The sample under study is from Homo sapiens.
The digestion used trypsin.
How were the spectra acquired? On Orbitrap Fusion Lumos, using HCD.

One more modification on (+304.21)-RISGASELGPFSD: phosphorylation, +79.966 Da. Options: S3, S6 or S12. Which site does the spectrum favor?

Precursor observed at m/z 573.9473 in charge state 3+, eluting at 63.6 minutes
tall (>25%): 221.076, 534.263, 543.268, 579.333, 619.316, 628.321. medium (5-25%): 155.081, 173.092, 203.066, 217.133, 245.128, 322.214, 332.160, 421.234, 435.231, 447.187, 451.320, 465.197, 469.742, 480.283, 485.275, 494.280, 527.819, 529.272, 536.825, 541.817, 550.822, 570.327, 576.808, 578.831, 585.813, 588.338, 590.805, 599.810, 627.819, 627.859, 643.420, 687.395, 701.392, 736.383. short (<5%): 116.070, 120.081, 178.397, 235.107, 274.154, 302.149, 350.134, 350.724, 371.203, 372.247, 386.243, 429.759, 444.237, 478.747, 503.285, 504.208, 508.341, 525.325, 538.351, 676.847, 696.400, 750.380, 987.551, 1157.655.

The modified site is S3, giving (+304.21)-RIS(+79.97)GASELGPFSD. Putting the modification on S3 matches b3++ at 371.203 and b5++ at 435.231; putting it on S6 does not. For y2 at 221.076, b7++ at 543.268 and b9++ at 628.321, S3 gives a match and placement on S12 gives none.

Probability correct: 0.99
Annotation: 221.076 (y2 +SD) | 465.197 (y4 +PF) | 371.203 (b3++ +(+304.21)-RIS(+79.97)) | 435.231 (b5++ +GA) | 478.747 (b6++ +S) | 543.268 (b7++ +E) | 599.810 (b8++ +L) | 628.321 (b9++ +G) | 676.847 (b10++ +P) | 750.380 (b11++ +F) | 203.066 (y2-H2O) | 350.134 (y3-H2O) | 447.187 (y4-H2O) | 504.208 (y5-H2O) | 643.420 (b3-H3PO4) | 322.214 (b3-H3PO4++) | 350.724 (b4-H3PO4++) | 386.243 (b5-H3PO4++) | 429.759 (b6-H3PO4++) | 469.742 (b6-H2O++) | 987.551 (b7-H3PO4) | 494.280 (b7-H3PO4++) | 534.263 (b7-H2O++) | 550.822 (b8-H3PO4++) | 590.805 (b8-H2O++) | 1157.655 (b9-H3PO4) | 579.333 (b9-H3PO4++) | 619.316 (b9-H2O++) | 627.859 (b10-H3PO4++) | 701.392 (b11-H3PO4++) | 155.081 (int GP) | 217.133 (int PF-CO) | 235.107 (int FS) | 245.128 (int PF) | 302.149 (int GPF) | 332.160 (int PFS) | 120.081 (imm F)